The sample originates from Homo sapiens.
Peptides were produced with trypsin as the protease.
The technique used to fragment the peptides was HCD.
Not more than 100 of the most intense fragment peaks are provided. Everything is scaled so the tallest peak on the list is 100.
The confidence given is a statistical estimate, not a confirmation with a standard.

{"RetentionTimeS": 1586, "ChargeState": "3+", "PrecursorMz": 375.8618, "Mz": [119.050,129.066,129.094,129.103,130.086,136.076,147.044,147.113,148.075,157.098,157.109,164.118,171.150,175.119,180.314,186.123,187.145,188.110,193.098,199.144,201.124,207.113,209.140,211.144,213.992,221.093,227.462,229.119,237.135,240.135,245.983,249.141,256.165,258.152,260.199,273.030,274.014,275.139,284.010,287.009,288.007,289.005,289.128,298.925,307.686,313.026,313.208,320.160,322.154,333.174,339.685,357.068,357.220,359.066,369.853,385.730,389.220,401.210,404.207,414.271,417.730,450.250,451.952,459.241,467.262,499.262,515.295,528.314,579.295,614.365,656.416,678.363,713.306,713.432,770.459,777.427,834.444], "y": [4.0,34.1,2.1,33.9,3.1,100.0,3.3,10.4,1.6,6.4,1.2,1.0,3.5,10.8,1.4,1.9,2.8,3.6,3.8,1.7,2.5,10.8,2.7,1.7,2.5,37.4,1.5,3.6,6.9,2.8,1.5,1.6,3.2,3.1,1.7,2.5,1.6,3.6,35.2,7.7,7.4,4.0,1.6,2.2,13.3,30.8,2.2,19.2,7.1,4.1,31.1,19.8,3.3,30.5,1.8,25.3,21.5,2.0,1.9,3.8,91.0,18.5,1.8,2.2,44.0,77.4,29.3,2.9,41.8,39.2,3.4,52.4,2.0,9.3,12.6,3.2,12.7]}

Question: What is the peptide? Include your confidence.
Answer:
* GAYGVVEKM[+15.9949]R [confident]

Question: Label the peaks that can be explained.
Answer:
175.12 → y1
322.15 → y2
450.25 → y3
579.30 → y4
678.36 → y5
339.69 → y5(2+)
777.43 → y6
389.22 → y6(2+)
417.73 → y7(2+)
499.26 → y8(2+)
333.17 → y8(3+)
129.07 → b2
157.11 → y1-H2O
515.30 → y4-CH4SO
614.37 → y5-CH4SO
307.69 → y5-CH4SO(2+)
713.43 → y6-CH4SO
357.22 → y6-CH4SO(2+)
770.46 → y7-CH4SO
385.73 → y7-CH4SO(2+)
467.26 → y8-CH4SO(2+)
129.10 → internal GV-CO
157.10 → internal GV
171.15 → internal VV-CO
193.10 → internal YG-CO
199.14 → internal VV
201.12 → internal VE-CO
221.09 → internal YG
229.12 → internal VE
256.17 → internal GVV
320.16 → internal YGV
136.08 → immonium Y